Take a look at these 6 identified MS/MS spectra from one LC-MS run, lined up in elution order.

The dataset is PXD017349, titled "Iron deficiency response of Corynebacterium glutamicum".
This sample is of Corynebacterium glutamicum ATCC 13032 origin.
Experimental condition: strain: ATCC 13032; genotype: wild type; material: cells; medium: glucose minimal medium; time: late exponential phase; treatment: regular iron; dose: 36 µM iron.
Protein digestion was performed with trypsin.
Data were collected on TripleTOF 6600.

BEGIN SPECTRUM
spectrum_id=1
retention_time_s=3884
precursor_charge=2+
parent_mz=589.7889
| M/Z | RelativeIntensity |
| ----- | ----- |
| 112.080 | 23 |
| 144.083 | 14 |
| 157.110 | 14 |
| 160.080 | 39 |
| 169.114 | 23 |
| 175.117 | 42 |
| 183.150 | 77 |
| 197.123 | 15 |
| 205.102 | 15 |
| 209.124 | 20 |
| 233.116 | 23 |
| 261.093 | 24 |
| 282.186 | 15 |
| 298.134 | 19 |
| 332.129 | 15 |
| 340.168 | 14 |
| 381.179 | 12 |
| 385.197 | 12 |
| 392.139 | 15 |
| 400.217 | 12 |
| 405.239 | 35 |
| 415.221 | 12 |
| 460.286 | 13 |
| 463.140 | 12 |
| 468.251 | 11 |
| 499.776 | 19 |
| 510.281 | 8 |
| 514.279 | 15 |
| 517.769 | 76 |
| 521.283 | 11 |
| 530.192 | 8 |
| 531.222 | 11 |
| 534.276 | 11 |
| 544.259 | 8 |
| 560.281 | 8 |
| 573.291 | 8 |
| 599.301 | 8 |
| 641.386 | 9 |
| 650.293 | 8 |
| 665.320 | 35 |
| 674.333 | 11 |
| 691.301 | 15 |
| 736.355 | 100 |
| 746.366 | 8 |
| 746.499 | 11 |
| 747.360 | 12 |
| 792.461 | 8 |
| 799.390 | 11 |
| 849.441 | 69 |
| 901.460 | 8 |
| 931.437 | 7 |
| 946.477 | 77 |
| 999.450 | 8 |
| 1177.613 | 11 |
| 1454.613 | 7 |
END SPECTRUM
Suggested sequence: MTPLAMEMVR
Conf.: 0.99
Runners-up: none
Formula: C49H87N13O14S3; Precursor error: -2.1 ppm; Protein's organism: Corynebacterium glutamicum; Residues whose order the peaks leave open: M1-T2, M8-V9
Peak annotations:
- 157.110: y1-H2O+
- 175.117: y1+
- 205.102: a2+
- 282.186: internal PLA
- 332.129: internal AME
- 405.239: y3+
- 514.279: b5+
- 534.276: y4+
- 665.320: y5+
- 736.355: y6+
- 849.441: y7+
- 946.477: y8+

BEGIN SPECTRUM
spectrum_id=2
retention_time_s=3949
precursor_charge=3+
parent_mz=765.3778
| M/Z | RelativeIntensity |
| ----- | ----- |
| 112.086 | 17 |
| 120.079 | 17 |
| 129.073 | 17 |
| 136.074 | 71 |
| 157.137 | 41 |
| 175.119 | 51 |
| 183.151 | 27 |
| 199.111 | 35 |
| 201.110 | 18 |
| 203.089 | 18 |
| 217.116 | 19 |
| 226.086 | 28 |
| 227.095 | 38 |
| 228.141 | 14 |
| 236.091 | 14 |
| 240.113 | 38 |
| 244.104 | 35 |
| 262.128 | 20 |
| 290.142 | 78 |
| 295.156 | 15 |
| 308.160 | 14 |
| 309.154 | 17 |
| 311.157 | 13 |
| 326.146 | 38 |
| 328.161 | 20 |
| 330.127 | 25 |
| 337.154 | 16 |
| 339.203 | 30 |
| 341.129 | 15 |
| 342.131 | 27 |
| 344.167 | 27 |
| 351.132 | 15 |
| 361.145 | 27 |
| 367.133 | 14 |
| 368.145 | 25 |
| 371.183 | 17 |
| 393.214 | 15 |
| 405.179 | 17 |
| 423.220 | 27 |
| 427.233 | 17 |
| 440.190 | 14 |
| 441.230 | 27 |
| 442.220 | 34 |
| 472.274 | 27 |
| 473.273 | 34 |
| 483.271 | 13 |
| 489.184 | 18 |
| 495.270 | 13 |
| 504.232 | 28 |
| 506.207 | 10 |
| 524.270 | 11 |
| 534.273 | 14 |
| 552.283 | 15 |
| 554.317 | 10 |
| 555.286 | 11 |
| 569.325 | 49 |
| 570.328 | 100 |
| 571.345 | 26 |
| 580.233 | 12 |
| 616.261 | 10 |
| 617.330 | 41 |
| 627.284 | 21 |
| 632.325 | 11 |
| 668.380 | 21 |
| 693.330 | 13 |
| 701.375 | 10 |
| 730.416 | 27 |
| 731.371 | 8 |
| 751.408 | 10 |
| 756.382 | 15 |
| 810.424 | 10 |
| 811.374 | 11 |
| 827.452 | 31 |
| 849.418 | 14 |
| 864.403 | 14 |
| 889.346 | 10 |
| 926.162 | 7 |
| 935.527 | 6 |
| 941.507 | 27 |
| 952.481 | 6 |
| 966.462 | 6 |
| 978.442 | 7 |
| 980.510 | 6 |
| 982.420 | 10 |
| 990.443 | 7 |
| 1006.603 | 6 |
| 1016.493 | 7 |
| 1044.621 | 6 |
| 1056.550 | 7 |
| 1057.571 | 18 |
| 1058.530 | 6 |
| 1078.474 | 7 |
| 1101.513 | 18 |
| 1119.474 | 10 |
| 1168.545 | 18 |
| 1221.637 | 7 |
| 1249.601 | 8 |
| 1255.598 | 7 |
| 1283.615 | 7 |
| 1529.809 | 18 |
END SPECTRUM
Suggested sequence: ALLEQQQSNPEDNPLLVDDR
Conf.: 0.90
Runners-up: none
Formula: C96H156N28O37; Precursor error: -3.1 ppm; Protein's organism: Corynebacterium glutamicum; Residues whose order the peaks leave open: A1-E11
Peak annotations:
- 112.086: immonium R-NH3
- 157.137: a2+
- 175.119: y1+
- 203.089: y3++
- 290.142: y2+
- 405.179: y3+
- 504.232: y4+
- 617.330: y5+
- 730.416: y6+
- 810.424: y7-NH3+
- 827.452: y7+
- 941.507: y8+
- 990.443: y17-NH3++
- 1056.550: y9+
- 1168.545: y10-NH3+

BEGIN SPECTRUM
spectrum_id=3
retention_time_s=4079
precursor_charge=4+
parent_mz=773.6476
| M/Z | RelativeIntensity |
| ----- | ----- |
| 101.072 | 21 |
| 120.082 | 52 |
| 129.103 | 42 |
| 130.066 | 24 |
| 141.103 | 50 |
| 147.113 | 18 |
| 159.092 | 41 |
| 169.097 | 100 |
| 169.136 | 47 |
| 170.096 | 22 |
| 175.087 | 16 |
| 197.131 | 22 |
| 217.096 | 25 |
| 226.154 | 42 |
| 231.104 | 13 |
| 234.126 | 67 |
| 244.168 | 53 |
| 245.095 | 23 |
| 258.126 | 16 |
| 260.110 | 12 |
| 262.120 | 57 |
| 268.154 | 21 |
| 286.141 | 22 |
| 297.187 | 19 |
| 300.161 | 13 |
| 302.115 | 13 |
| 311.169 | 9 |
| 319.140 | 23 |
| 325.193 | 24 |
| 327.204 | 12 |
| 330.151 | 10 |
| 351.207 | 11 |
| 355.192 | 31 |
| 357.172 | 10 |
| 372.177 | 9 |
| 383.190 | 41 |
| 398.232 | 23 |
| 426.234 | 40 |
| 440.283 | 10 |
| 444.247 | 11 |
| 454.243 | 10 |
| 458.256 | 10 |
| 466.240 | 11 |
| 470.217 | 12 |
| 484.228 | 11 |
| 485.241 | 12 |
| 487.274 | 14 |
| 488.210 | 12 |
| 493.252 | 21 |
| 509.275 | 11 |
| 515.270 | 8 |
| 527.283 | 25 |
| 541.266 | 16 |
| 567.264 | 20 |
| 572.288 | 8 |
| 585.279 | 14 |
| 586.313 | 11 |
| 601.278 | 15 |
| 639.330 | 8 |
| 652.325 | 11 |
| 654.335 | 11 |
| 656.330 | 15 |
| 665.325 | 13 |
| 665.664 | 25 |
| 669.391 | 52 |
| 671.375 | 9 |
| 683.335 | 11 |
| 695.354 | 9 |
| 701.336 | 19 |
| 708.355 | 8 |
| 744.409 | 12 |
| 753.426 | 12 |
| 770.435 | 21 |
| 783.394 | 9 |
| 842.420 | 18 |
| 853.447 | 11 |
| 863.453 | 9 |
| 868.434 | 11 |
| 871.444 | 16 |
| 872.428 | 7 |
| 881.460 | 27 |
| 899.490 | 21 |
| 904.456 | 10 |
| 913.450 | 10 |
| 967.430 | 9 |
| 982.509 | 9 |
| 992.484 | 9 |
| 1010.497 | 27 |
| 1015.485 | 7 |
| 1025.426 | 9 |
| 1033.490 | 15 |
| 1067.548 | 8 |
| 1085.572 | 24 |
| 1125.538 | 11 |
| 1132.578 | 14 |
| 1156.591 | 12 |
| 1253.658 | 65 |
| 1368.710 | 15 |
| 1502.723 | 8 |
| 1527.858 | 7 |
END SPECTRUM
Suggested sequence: NFGLDAGKTEVPVQPAVDPAWETPKAEPK
Conf.: 0.99
Runners-up: none
Formula: C140H215N35O44; Precursor error: -1.6 ppm; Protein's organism: Corynebacterium glutamicum; Residues whose order the peaks leave open: N1-F2, L4-T9, P12-D18, P24-K25, A26-E27
Peak annotations:
- 101.072: immonium Q
- 120.082: immonium F
- 129.103: y1-H2O+
- 147.113: y1+
- 159.092: immonium W
- 226.154: y2-H2O+
- 234.126: a2+
- 244.168: y2+
- 245.095: b2-NH3+
- 262.120: b2+
- 286.141: internal GLD
- 302.115: b3-NH3+
- 319.140: b3+
- 327.204: internal TPK
- 355.192: y3-H2O+
- 426.234: y4-H2O+
- 444.247: y4+
- 656.330: b13-NH3++
- 669.391: y6+
- 753.426: y7-NH3+
- 770.435: y7+
- 853.447: b17-H2O++
- 881.460: y8-H2O+
- 899.490: y8+
- 904.456: b9+
- 982.509: b28+++
- 1015.485: b10-H2O+
- 1033.490: b10+
- 1067.548: y9-H2O+
- 1085.572: y9+
- 1132.578: b11+
- 1156.591: y10+
- 1253.658: y11+

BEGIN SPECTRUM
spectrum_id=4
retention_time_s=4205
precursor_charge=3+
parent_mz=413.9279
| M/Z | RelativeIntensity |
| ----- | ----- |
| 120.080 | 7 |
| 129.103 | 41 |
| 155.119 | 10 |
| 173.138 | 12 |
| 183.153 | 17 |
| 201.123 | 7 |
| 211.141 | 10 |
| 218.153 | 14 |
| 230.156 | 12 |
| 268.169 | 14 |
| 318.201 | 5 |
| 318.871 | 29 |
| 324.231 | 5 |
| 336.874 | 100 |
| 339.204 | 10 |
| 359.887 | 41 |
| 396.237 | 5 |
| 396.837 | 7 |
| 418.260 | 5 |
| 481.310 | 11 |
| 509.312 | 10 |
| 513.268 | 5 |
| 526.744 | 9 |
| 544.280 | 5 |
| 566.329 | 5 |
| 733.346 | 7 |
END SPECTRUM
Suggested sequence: LPLGAGLTVVTKA
Conf.: 0.90
Runners-up: none
Formula: C57H102N14O16; Precursor error: +1.6 ppm; Protein's organism: Corynebacterium glutamicum; Residues whose order the peaks leave open: L1-P2, G4-G6, L7-V9, V10-T11, K12-A13
Peak annotations:
- 183.153: a2+
- 201.123: y2-NH3+
- 211.141: b2+
- 218.153: y2+
- 324.231: b3+
- 418.260: y4+
- 509.312: b6+

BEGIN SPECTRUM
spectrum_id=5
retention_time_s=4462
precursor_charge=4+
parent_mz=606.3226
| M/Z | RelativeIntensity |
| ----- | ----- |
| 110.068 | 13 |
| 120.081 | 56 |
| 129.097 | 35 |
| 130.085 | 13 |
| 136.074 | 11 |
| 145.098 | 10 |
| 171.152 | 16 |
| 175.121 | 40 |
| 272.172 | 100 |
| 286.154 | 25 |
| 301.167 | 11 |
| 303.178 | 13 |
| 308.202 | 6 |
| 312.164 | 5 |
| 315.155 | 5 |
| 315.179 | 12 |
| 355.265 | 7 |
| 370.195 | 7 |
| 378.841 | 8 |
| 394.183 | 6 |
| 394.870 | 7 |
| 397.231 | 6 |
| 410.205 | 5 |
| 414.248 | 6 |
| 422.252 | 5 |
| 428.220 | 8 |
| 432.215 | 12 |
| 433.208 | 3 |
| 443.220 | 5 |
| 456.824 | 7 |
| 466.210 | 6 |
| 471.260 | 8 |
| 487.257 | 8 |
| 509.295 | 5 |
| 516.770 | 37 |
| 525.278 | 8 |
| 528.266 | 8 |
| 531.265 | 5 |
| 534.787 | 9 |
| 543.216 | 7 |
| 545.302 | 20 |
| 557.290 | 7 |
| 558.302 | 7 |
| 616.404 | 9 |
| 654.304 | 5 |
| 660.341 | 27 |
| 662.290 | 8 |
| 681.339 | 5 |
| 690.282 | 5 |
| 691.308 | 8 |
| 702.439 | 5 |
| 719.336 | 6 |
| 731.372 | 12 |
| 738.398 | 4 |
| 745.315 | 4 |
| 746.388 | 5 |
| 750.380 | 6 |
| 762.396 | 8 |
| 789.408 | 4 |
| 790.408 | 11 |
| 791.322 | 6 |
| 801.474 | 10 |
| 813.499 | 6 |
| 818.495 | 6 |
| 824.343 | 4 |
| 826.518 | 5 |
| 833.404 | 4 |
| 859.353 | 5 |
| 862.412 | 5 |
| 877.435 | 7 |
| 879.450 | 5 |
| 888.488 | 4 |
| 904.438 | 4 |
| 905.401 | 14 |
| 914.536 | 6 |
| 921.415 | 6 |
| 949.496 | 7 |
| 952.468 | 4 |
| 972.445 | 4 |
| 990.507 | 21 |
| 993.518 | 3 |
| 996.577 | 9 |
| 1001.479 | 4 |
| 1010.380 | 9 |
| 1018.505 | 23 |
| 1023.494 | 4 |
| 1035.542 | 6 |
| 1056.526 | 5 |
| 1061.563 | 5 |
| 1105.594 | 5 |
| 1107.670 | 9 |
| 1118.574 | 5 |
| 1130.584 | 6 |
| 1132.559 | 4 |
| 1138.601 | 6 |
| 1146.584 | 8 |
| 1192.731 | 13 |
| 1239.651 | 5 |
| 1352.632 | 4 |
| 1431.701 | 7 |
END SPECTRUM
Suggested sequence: TAIKLDGNLYRGEIFADLEQR
Conf.: 0.90
Runners-up: none
Formula: C107H172N30O34; Precursor error: -1.6 ppm; Protein's organism: Corynebacterium glutamicum; Residues whose order the peaks leave open: T1-F15
Peak annotations:
- 120.081: immonium F
- 136.074: immonium Y
- 145.098: a2+
- 175.121: y1+
- 286.154: y2-NH3+
- 303.178: y2+
- 432.215: y3+
- 487.257: y8-H2O++
- 545.302: y4+
- 660.341: y5+
- 731.372: y6+

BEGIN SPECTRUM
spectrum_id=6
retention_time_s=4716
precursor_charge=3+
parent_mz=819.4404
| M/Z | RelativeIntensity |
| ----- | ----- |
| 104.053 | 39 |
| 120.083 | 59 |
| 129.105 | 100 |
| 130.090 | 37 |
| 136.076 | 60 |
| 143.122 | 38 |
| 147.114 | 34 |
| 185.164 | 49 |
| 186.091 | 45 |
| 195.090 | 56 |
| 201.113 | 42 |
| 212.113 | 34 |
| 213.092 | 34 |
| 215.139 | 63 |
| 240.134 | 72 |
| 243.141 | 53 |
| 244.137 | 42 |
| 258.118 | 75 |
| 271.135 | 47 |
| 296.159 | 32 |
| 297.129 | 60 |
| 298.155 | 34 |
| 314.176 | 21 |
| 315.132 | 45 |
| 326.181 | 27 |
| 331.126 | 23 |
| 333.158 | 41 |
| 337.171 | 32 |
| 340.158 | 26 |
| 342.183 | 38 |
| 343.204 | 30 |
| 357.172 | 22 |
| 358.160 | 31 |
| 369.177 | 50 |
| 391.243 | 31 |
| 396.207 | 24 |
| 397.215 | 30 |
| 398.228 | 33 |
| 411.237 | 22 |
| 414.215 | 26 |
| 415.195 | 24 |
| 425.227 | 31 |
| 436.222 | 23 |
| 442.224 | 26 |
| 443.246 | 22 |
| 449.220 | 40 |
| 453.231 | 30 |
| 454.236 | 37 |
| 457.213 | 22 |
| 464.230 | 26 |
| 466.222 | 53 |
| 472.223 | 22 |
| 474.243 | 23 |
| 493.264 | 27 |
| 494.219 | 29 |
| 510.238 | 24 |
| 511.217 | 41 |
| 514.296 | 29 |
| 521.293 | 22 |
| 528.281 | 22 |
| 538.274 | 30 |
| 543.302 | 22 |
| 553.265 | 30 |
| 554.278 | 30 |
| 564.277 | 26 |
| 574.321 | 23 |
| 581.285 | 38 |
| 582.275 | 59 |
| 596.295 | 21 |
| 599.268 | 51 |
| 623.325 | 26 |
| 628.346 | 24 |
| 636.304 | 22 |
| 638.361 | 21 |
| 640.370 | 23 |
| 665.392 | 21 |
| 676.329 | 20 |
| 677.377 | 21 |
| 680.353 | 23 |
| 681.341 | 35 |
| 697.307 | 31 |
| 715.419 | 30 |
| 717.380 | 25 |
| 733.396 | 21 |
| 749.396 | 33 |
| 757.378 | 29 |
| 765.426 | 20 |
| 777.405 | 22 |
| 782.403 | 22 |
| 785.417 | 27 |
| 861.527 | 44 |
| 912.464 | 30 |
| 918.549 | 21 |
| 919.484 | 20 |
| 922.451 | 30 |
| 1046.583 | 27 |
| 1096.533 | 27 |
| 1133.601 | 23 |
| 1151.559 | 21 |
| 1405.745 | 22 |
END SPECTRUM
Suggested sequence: QEGVNAVLELDIEGQKQLTMIK
Conf.: 0.90
Runners-up: none
Formula: C106H182N28O36S; Precursor error: +0.1 ppm; Protein's organism: Corynebacterium glutamicum; Residues whose order the peaks leave open: Q1-G3, V4-A6, V7-E13, G14-Q15, K16-T19, M20-I21
Peak annotations:
- 104.053: immonium M
- 147.114: y1+
- 315.132: b3+
- 391.243: y3+
- 510.238: b5-H2O+
- 511.217: b5-NH3+
- 599.268: b6+
- 680.353: b7-H2O+
- 715.419: y6-H2O+
- 861.527: y7+
- 922.451: b9-H2O+
- 1046.583: y9+
- 1151.559: b11-NH3+